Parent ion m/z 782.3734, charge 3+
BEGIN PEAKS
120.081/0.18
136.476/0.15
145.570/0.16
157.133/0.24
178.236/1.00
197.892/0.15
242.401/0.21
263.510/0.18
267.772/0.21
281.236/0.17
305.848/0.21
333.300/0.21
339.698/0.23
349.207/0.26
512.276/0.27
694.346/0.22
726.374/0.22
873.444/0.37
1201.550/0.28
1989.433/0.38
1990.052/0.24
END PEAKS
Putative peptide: VNEFNNNQALEQAFN[+0.9840]VYTTK (85%)
Mods: deamidation on N15
Formula: C103H153N27O36
Monoisotopic mass: 2344.0972 Da
Precursor error: +0.5 ppm
Matched intensity: 23%
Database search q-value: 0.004
Organism: Trichoplusia ni
Neutral mass: 2344.098 Da
Marked peaks:
BEGIN PEAKS
120.081/0.18 = immonium F
136.476/0.15 = ?
145.570/0.16 = ?
157.133/0.24 = ?
178.236/1.00 = ?
197.892/0.15 = ?
242.401/0.21 = ?
263.510/0.18 = ?
267.772/0.21 = ?
281.236/0.17 = ?
305.848/0.21 = ?
333.300/0.21 = ?
339.698/0.23 = ?
349.207/0.26 = y3
512.276/0.27 = y4
694.346/0.22 = ?
726.374/0.22 = y6
873.444/0.37 = y7
1201.550/0.28 = ?
1989.433/0.38 = ?
1990.052/0.24 = ?
END PEAKS

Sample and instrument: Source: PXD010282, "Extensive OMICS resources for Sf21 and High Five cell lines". The study covers Spodoptera frugiperda and Trichoplusia ni. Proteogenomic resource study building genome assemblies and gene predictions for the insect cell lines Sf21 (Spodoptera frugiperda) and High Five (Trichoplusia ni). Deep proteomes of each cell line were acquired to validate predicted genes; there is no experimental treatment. Conditions of this sample: strain: High Five; material: cells; extract: tryptic peptides, high pH reversed-phase prefractionated; method: MaxQuant Andromeda peak list, HCD FTMS. The protease used was trypsin. The software merged each recognised isotope cluster into one peak at charge 1.